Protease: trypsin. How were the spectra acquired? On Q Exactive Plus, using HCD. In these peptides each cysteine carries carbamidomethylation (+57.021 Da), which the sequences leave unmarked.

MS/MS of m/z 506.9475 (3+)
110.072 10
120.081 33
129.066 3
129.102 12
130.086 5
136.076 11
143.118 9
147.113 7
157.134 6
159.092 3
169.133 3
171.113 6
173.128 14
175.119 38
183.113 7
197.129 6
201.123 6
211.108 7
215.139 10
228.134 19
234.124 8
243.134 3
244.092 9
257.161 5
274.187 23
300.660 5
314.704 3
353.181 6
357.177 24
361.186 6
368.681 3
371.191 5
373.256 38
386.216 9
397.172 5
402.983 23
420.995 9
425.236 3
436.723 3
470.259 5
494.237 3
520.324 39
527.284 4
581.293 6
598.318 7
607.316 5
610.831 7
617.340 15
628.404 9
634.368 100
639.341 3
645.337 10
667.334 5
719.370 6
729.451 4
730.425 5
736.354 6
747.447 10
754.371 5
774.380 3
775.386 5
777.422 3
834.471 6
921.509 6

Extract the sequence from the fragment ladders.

The uncharged mass of the precursor at m/z 506.9475 (3+) is 1517.821 Da.

y ions in order from the C-terminus, measured from water plus a proton (19.018):
y1 175.119: +156.101 = R
y2 274.187: +99.068 = V
y3 373.256: +99.069 = V
y4 520.324: +147.068 = F
y5 634.368: +114.044 = N
y6 747.447: +113.079 = L/I
y8 921.509: +174.062 = tentatively S + S
Difference between MH+ and the last y ion: 597.32 = a stretch that the mass alone does not identify

b series (read from the N-terminus; start 1.007, a proton):
b2 228.134: +227.127 = tentatively A + R, or L/I + N, or Q + V, order unknown
b3 357.177: +129.043 = E
b4 470.259: +113.082 = L/I
b5 527.284: +57.025 = G
b6 598.318: +71.034 = A

Together the steps give (227.127 Da)ELGA(174.062 Da)LNFVVR, with each open stretch written as its mass. Any L could be I.

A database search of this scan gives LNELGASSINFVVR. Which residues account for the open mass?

227.127 Da is LN, whose residues add up to 227.127.
174.062 Da is SS, whose residues add up to 174.064.
Calculated mass 1517.820 Da; observed 1517.821 Da.

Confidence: 99%
Peak assignments: 175.119 (y1) | 274.187 (y2) | 373.256 (y3) | 520.324 (y4) | 634.368 (y5) | 747.447 (y6) | 921.509 (y8) | 228.134 (b2) | 357.177 (b3) | 470.259 (b4) | 527.284 (b5) | 598.318 (b6) | 257.161 (y2-NH3) | 617.340 (y5-NH3) | 730.425 (y6-NH3) | 211.108 (b2-NH3) | 581.293 (b6-NH3) | 667.334 (b7-H2O) | 754.371 (b8-H2O) | 129.066 (int(GA)) | 143.118 (int(LG-CO)) | 171.113 (int(LG)) | 173.128 (int(SI-CO)) | 183.113 (int(SI-H2O)) | 201.123 (int(SI)) | 215.139 (int(EL-CO)) | 243.134 (int(EL)) | 244.092 (int(NE)) | 361.186 (int(NFV)) | 371.191 (int(ELGA)) | 120.081 (imm(F))